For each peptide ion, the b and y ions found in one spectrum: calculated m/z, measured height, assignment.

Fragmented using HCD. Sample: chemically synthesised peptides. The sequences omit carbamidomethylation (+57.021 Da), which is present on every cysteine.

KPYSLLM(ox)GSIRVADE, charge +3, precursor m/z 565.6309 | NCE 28
148.060: 38.0 y1
226.155: 6.0 b2
263.087: 33.0 y2
334.124: 4.0 y3
351.713: 8.0 b6 2+
389.218: 5.0 b3
395.209: 1.0 y7 2+
423.719: 6.0 y8 2+
425.231: 17.0 b7 2+
433.193: 3.0 y4
453.741: 4.0 b8 2+
476.250: 5.0 b4
497.237: 19.0 y9 2+
553.779: 5.0 y10 2+
589.334: 63.0 b5
631.850: 14.0 b11 2+
681.384: 13.0 b12 2+
702.419: 100.0 b6
716.903: 40.0 b13 2+
774.416: 44.0 b14 2+
783.895: 2.0 y14 2+
789.410: 13.0 y7
846.432: 88.0 y8
849.454: 6.0 b7
906.475: 3.0 b8
993.467: 18.0 y9

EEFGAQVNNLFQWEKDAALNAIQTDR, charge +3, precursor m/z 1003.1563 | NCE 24
175.119: 7.6 y1
259.092: 31.5 b2
290.146: 2.2 y2
391.194: 9.8 y3
406.161: 8.7 b3
409.212: 2.2 y7 2+
463.182: 4.3 b4
465.754: 2.2 y8 2+
519.252: 17.4 y4
534.219: 16.3 b5
632.336: 19.6 y5
658.352: 15.2 y12 2+
662.278: 13.0 b6
703.373: 15.2 y6
722.873: 10.9 y13 2+
761.346: 13.0 b7
815.913: 22.8 y14 2+
817.416: 40.2 y7
875.389: 4.3 b8
879.942: 15.2 y15 2+
910.934: 1.1 b15 2+
930.500: 29.3 y8
953.476: 27.2 y16 2+
968.447: 3.3 b16 2+
989.432: 2.2 b9
1001.537: 25.0 y9
1010.018: 9.8 y17 2+
1039.484: 6.5 b18 2+
1067.040: 21.7 y18 2+
1072.575: 9.8 y10
1096.026: 1.1 b19 2+
1102.516: 4.3 b10
1124.061: 100.0 y19 2+
1153.048: 2.2 b20 2+
1173.595: 71.7 y20 2+
1187.601: 9.8 y11
1237.625: 55.4 y21 2+
1249.585: 2.2 b11
1273.143: 17.4 y22 2+
1301.654: 43.5 y23 2+
1315.696: 3.3 y12
1375.188: 20.7 y24 2+
1377.643: 3.3 b12
1444.739: 2.2 y13
1630.818: 1.1 y14

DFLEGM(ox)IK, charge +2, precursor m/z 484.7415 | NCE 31
147.113: 11.1 y1
260.197: 11.1 y2
263.103: 75.0 b2
353.694: 8.3 y6 2+
376.187: 5.6 b3
407.232: 2.8 y3
464.254: 58.3 y4
593.296: 94.4 y5
706.380: 100.0 y6